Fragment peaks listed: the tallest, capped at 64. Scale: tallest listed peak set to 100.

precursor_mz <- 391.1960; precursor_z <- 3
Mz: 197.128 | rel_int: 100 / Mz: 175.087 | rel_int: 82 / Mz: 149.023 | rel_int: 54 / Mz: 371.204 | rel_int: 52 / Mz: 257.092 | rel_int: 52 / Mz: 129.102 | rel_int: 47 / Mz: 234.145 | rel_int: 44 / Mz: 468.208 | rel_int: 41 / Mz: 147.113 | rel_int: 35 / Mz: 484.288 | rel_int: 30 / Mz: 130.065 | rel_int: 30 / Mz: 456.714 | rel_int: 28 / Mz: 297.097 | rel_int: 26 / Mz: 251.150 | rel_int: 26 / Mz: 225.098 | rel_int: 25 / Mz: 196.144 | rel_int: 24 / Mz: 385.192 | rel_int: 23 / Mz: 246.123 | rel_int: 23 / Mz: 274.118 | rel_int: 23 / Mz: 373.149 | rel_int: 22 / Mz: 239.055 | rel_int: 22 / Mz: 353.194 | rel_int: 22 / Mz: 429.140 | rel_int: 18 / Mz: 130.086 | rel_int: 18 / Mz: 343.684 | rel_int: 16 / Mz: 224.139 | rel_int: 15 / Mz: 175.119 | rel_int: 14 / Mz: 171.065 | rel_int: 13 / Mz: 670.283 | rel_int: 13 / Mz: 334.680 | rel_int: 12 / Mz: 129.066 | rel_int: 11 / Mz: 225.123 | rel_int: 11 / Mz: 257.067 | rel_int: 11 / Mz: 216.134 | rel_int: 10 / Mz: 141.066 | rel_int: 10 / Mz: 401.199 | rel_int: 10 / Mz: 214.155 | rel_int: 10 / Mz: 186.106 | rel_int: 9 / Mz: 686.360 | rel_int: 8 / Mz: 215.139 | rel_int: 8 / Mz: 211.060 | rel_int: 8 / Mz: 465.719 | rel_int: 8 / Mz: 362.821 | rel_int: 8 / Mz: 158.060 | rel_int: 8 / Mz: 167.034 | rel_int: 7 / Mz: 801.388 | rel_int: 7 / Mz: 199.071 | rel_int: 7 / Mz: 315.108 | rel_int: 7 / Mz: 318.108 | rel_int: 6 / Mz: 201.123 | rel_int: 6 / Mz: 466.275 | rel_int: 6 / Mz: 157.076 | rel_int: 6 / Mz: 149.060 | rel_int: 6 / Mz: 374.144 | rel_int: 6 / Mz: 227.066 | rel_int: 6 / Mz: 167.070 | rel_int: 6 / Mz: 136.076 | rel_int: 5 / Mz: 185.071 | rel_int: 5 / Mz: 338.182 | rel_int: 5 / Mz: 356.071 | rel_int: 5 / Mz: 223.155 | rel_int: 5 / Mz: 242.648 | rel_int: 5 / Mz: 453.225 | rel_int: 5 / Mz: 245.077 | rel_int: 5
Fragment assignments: 147.113 is y1 +K | 234.145 is y2 +S | 371.204 is y3 +H | 186.106 is y3 2+ | 484.288 is y4 +L | 242.648 is y4 2+ | 686.360 is y5 +W(+15.99) | 343.684 is y5 2+ | 401.199 is y6 2+ +D | 465.719 is y7 2+ +E | 129.102 is y1-H2O | 130.086 is y1-NH3 | 216.134 is y2-H2O | 353.194 is y3-H2O | 466.275 is y4-H2O | 334.680 is y5-H2O 2+ | 456.714 is y7-H2O 2+ | 224.139 is b2-H2O | 225.123 is b2-NH3 | 468.208 is b4-H2O | 670.283 is b5-H2O | 214.155 is a2 | 385.192 is precursor-H2O 3+ | 338.182 is internal LHS | 453.225 is internal W(+15.99)LH
Match: QLEDW(+15.99)LHSK
Certainty: probable
Mods: oxidation on W5
Share of listed intensity explained: 41%
Bonds covered: 7 of 8
Protein's organism: Homo sapiens
Observed mass: 1170.566 Da
Order not shown by the fragments: Q1-L2

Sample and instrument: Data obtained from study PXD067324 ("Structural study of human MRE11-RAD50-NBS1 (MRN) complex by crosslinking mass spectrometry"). Taxon: Homo sapiens. Recorded for this sample: material: purified recombinant MRN complex with ATM and DNA; strain: Expi293F (expression host); treatment: BS3 crosslinking with 80 bp dsDNA, ATP and ATM; extract: in-gel trypsin digest. The sample was digested using trypsin. MS used: Orbitrap Exploris 480. Charge deconvolution was applied to those fragments whose charge was readable.